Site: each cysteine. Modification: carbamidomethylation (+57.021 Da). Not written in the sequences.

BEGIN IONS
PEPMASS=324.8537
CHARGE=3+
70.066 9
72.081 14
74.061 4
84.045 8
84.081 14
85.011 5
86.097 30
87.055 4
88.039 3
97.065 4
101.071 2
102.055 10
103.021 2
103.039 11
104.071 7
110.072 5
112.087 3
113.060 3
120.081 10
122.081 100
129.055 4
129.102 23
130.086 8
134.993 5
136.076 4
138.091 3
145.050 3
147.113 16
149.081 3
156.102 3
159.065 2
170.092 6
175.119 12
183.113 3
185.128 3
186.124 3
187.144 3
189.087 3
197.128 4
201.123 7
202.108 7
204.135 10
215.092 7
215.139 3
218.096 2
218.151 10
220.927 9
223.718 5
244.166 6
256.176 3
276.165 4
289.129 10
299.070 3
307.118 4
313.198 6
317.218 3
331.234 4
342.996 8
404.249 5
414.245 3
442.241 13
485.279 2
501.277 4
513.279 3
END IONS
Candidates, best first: {"RVGEAEIAK": 0.99}
Modifications: none | Chemical formula: C41H73N13O14 | Theoretical neutral mass: 971.5400 Da | Error: -0.7 ppm | From protein: Acetyl-coenzyme A synthetase 2 (ACS2, P52910) | Position in protein: 380-388 | Taxon: Saccharomyces cerevisiae | Observed mass: 971.539 Da | Residues the ladder does not order: R1-V2
Peak labels: 86.097 immonium L/I; 129.102 y(1)-H2O; 147.113 y(1); 84.081 immonium K-NH3; 72.081 immonium V; 442.241 b(4); 120.081 b(2)-NH3^2+; 218.151 y(2); 102.055 immonium E; 84.045 immonium E-H2O; 130.086 y(1)-NH3; 201.123 y(2)-NH3; 313.198 b(3); 74.061 y(1)^2+; 331.234 y(3); 414.245 a(4); 513.279 b(5); 112.087 immonium R-NH3; 256.176 b(2)

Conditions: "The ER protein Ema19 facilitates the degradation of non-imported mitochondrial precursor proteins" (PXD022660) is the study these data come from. The study covers Chlamydomonas reinhardtii and Saccharomyces cerevisiae. Recorded for this sample: material: cell lysate; medium: full medium with 2% glucose; extract: GFP-Trap co-immunoprecipitation, on-bead tryptic digest. Digested with trypsin. Acquisition instrument: Q Exactive HF. Multiply charged fragments may be listed at their singly charged m/z, since the data were charge-deconvoluted.